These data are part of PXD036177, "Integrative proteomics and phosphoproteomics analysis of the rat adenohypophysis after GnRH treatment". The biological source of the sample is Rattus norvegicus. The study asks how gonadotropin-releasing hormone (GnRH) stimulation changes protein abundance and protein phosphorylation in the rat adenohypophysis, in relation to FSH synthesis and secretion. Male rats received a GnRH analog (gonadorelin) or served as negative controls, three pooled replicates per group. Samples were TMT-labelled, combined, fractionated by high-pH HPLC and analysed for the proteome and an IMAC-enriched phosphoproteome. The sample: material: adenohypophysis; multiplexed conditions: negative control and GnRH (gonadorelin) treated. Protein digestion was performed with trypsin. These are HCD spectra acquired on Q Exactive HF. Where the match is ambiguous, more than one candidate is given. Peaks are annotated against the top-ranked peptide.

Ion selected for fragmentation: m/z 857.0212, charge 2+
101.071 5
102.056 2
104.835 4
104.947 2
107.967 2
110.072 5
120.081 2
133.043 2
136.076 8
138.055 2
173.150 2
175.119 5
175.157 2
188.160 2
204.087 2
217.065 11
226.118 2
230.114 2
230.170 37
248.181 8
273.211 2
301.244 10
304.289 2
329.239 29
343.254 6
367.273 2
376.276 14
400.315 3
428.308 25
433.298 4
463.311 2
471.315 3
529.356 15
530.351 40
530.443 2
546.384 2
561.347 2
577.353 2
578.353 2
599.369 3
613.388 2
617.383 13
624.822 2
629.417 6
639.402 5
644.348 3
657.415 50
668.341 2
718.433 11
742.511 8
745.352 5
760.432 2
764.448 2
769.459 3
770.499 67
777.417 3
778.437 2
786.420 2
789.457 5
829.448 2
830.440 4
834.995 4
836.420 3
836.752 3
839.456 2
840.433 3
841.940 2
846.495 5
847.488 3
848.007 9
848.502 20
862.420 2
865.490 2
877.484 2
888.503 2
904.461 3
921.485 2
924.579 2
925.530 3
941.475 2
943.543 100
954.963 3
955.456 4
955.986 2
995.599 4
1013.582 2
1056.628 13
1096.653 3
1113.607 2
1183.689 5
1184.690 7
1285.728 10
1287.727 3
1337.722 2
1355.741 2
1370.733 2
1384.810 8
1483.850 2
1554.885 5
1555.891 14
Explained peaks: 101.071 [immonium Q]; 226.118 [PGA internal]; 230.114 [TQ internal]; 230.170 [cleaved tag]; 301.244 [a1]; 329.239 [b1]; 376.276 [y1]; 400.315 [a2]; 428.308 [b2]; 433.298 [y2]; 529.356 [b3]; 530.351 [y3]; 599.369 [y4-H2O]; 617.383 [y4]; 629.417 [a4]; 639.402 [b4-H2O]; 657.415 [b4]; 718.433 [y5]; 770.499 [b5]; 846.495 [y7]; 848.007 [precursor-H2O^2]; 848.502 [precursor-NH3^2]; 924.579 [b7]; 925.530 [y8-H2O]; 943.543 [y8]; 1056.628 [y9]; 1096.653 [b9]; 1183.689 [b10]; 1184.690 [y10]; 1285.728 [y11]; 1384.810 [y12]
Leading candidate: [TMT6plex]-VVTQLPGATSPGK[TMT6plex]
Conf.: confident
Could also be: none
Explained intensity: 71% | Bonds covered: 12 of 12 | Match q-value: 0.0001 | Protein: G protein-regulated inducer of neurite outgrowth 1 (Gprin1, A0A8I6AJM0) | Location: 549-561 | Neutral mass: 1712.028 Da